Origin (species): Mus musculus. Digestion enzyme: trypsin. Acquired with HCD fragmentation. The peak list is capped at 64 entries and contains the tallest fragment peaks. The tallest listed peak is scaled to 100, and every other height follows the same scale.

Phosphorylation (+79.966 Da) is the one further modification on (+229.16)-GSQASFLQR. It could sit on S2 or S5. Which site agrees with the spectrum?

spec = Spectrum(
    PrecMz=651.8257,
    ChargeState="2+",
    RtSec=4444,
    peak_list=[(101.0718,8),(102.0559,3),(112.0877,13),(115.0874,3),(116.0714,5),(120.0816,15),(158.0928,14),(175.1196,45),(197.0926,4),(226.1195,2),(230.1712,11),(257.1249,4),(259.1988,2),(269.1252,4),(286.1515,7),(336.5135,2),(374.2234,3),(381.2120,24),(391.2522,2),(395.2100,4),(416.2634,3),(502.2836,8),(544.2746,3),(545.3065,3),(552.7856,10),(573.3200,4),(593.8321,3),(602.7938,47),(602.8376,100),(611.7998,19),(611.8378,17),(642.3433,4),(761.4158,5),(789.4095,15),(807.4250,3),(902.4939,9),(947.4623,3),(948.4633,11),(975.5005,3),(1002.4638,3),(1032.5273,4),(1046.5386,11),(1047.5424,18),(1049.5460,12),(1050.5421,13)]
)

Modification at S5 explains b2+ at 374.2234, b3+ at 502.2836 and b4+ at 573.3200; modification at S2 does not. Localized to S5: (+229.16)-GSQAS(+79.97)FLQR.

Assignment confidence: very high, 99%
Peak identities: 101.0718 imm(Q); 112.0877 imm(R-NH3); 120.0816 imm(F); 158.0928 y1-NH3+; 175.1196 y1+; 230.1712 intact tag; 259.1988 a1+; 286.1515 y2-NH3+; 374.2234 b2+; 416.2634 y3+; 502.2836 b3+; 573.3200 b4+; 602.8376 p-H3PO4++; 642.3433 b5-H3PO4+; 789.4095 b6-H3PO4+; 902.4939 b7-H3PO4+